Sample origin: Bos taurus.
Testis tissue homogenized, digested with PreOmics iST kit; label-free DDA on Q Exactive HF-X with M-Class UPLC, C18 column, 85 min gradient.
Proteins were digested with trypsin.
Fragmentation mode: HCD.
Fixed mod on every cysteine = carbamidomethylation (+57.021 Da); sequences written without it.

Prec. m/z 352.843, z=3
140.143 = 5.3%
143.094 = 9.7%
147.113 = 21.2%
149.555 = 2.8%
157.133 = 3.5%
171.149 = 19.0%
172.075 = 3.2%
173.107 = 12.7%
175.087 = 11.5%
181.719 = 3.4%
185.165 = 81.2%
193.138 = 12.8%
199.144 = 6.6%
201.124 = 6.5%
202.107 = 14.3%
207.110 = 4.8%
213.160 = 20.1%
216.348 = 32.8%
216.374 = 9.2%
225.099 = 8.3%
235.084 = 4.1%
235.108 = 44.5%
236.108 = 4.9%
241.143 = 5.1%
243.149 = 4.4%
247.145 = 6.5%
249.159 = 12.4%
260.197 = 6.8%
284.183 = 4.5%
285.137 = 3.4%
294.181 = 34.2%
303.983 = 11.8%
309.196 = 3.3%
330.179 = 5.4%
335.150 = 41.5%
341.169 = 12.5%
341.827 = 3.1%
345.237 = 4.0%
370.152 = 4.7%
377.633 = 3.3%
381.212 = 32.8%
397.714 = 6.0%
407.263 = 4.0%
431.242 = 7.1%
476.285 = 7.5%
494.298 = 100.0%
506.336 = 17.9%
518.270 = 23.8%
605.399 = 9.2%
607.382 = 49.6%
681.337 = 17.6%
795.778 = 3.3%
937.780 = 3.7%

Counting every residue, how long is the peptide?
Length: 8 residues.

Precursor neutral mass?
A neutral mass of 1055.507 Da follows from (m/z − 1.00728) × 3.

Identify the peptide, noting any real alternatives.
DFLYSHFK
Assignment confidence: firm

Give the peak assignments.
y1 at 147.113; a2 at 235.108; y2 at 294.181; y5 2+ at 341.169; y6 2+ at 397.714; y3 at 431.242; y4 at 518.270; y5 at 681.337

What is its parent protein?
Leukotriene A-4 hydrolase (LTA4H, Q3SZH7), residues 427 to 434.

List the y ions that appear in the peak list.
y1, y2, y3, y4, y5 and y6.